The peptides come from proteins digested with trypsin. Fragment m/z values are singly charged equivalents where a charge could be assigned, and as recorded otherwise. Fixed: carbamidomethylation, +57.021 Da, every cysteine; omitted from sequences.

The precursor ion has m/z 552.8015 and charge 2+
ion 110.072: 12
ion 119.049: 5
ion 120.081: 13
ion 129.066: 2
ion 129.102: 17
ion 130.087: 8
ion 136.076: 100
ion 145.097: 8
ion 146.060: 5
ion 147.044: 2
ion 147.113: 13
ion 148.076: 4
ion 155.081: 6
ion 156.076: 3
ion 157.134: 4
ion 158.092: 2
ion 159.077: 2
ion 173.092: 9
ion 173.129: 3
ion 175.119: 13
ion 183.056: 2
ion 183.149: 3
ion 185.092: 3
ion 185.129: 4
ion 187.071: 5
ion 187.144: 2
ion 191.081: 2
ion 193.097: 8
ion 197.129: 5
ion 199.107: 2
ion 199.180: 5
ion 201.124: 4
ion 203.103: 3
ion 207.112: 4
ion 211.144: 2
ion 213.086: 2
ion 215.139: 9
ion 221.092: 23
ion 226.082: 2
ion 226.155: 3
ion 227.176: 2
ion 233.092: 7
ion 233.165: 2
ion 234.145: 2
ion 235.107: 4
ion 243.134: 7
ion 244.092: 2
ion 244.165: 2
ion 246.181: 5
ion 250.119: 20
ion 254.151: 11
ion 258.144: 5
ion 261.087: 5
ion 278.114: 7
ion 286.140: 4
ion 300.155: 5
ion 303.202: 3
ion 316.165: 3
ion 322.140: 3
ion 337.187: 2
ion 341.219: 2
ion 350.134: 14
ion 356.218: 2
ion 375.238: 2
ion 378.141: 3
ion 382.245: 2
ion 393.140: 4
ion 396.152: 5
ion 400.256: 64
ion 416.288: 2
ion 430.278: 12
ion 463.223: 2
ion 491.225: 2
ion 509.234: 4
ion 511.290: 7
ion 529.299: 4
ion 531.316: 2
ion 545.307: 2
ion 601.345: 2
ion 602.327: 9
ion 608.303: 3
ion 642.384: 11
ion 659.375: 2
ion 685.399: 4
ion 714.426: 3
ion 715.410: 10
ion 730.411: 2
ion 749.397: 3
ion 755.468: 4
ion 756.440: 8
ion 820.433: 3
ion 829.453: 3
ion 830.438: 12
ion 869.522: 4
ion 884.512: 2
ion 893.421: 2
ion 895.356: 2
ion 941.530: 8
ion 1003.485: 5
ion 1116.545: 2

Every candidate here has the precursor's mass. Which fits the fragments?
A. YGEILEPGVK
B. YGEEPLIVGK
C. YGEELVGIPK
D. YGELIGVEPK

It is A, YGEILEPGVK.

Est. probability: 0.99
Ion assignments: imm(Y) = 136.076, y4 = 400.256, b2 = 221.092, y1-18 = 129.102, b3 = 350.134, y1 = 147.113, y6 = 642.384, internal-PGV = 254.151, internal-EI-28 = 215.139, a2 = 193.097, y9 = 941.530, y1-17 = 130.087, internal-EI = 243.134, y5-18 = 511.290, internal-PG = 155.081, internal-GEI = 300.155, y2 = 246.181, internal-GE = 187.071, internal-IL-28 = 199.180, y7 = 755.468, y5 = 529.299, y3 = 303.202, a3 = 322.140, y8 = 884.512, b4 = 463.223, y4-18 = 382.245, internal-IL = 227.176, internal-GE-28 = 159.077, internal-EIL = 356.218